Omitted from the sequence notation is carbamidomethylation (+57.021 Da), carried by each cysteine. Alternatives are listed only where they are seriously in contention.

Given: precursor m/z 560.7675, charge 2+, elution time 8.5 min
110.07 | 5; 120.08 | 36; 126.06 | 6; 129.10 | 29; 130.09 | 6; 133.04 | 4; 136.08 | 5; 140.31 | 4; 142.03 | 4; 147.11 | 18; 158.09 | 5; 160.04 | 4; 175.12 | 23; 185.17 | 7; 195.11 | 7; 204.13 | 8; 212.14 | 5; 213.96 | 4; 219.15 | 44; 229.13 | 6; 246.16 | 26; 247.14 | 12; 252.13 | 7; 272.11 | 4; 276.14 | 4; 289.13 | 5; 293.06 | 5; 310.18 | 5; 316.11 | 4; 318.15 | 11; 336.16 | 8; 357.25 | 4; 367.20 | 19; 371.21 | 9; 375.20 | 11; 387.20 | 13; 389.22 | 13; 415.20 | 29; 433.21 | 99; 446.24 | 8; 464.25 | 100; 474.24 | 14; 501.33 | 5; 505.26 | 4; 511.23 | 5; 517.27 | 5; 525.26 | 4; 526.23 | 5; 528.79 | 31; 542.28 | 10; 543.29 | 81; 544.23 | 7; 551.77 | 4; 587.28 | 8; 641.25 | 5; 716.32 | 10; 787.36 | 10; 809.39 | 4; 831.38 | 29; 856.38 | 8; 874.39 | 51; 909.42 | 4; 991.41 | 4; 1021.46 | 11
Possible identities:
1. VFSAESEHSK, probability 99%
Mods: none
Molecular formula: C48H73N13O18
Calculated monoisotopic mass: 1119.5197 Da
Precursor error: +0.7 ppm
Bond coverage: 7 of 9
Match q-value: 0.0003
Protein: Collagen alpha-6(VI) chain isoform X1 (LOC100535278, A0AC58H351)
Location: 2470-2479
Organism: Danio rerio
Neutral mass: 1119.520 Da
Fragment assignments: H immonium 110.07, F immonium 120.08, y1-H2O 129.10, y1-NH3 130.09, y1 147.11, a2 219.15, b2 247.14, y3 371.21, b4-H2O 387.20, y9(2+) 511.23, prec-H2O(2+) 551.77, y5 587.28, y6 716.32, y7 787.36, y8-H2O 856.38, y8 874.39, y9 1021.46

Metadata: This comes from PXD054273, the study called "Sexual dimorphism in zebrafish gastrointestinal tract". The sample was prepared from Danio rerio. Sample conditions: material: gastrointestinal tract. Enzymatic digestion was performed using trypsin. Precursors were fragmented using HCD; instrument: Q Exactive HF.